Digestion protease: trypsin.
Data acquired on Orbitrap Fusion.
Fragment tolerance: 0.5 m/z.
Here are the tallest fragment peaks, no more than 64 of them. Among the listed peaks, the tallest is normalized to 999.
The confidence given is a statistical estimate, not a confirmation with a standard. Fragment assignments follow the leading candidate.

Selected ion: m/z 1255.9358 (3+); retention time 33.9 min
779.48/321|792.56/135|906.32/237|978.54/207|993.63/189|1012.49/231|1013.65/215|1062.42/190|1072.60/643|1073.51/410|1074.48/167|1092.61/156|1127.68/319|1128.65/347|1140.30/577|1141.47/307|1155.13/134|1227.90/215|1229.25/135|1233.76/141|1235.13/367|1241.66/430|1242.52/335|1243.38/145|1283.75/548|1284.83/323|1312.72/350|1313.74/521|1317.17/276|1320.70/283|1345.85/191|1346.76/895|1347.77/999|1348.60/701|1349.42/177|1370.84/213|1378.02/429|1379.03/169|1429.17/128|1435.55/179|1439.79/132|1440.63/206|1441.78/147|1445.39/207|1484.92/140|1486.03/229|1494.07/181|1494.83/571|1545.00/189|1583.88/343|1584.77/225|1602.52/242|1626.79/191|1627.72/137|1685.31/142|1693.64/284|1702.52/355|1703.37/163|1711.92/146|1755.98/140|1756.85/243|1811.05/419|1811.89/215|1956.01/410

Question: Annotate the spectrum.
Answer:
mz,ion
1283.75,b12
1313.74,b25++
1241.66,y11
1378.02,y26++
1811.05,b17
1956.01,y18
1702.52,b32++
1312.72,y12
1583.88,b15
1242.52,y11 iso1
1284.83,b12 iso1
779.48,y7
1127.68,b10
1693.64,b32-H2O++
1602.52,b30++
906.32,b17++
1012.49,b9
1584.77,b15 iso1
1227.90,b23++
1811.89,b17 iso1
1370.84,b13
978.54,y18++
1440.63,y13
1626.79,y15
1545.00,b29++
993.63,y9
1441.78,y13 iso1
1711.92,b16
1484.92,b14
1755.98,y33++ or y16
1627.72,y15 iso1
792.56,b15++

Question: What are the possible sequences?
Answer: RVEDTLNAIDGVSNVQVSLEDAQATM[+15.9949]DVTDTVTDK
Reliability: 99%

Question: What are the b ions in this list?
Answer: b9, b10, b12, b13, b14, b15, b16, b17, b23, b25, b29, b30 and b32.